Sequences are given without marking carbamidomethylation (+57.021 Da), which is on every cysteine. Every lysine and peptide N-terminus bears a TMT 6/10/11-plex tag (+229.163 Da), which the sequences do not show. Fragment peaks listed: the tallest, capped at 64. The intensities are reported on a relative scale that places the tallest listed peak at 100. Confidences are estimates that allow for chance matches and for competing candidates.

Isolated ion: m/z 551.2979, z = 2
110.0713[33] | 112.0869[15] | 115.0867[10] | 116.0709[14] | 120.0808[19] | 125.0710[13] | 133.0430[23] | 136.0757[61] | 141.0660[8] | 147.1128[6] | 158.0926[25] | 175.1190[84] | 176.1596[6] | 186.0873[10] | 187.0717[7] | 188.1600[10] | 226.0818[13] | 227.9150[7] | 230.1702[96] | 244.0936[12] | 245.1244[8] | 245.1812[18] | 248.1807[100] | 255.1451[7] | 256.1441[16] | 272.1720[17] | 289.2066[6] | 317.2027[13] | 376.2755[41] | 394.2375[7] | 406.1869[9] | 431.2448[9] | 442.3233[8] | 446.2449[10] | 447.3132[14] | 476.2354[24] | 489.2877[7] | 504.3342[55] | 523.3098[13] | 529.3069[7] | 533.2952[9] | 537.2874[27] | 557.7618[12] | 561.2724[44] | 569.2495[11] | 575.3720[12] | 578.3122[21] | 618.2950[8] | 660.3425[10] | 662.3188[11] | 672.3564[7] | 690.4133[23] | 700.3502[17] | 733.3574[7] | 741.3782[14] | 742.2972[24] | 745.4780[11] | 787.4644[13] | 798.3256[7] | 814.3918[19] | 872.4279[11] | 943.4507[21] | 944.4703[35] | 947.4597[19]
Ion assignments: y1 (175.1190), b3 (537.2874), b4 (700.3502), b5 (814.3918), y1-NH3 (158.0926), a4 (672.3564), R-NH3 immonium (112.0869), Y immonium (136.0757), cleaved tag (230.1702)
Likeliest peptide: GYSYNIR
How sure: 90%
Modifications: only the fixed ones | Elemental formula: C47[13C]4H77N12[15N]O14 | Calculated mass: 1100.5817 Da | Precursor mass error: -0.5 ppm | Share of listed intensity explained: 28% | Backbone bonds with an ion: 4 of 6 | Protein: DNA primase large subunit (PRIM2, P49643) | Measured neutral mass: 1100.581 Da | Residues the ladder does not order: G1-S3

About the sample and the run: Material from Homo sapiens was analysed. Conditions of this sample: strain: HEK293; material: cell lysate; treatment: anti-myc co-immunoprecipitation (PMP22 bait); extract: anti-myc immunoprecipitate; method: TMT 6-plex, MudPIT LC-MS/MS. The digestion used trypsin. The fragments were produced by HCD.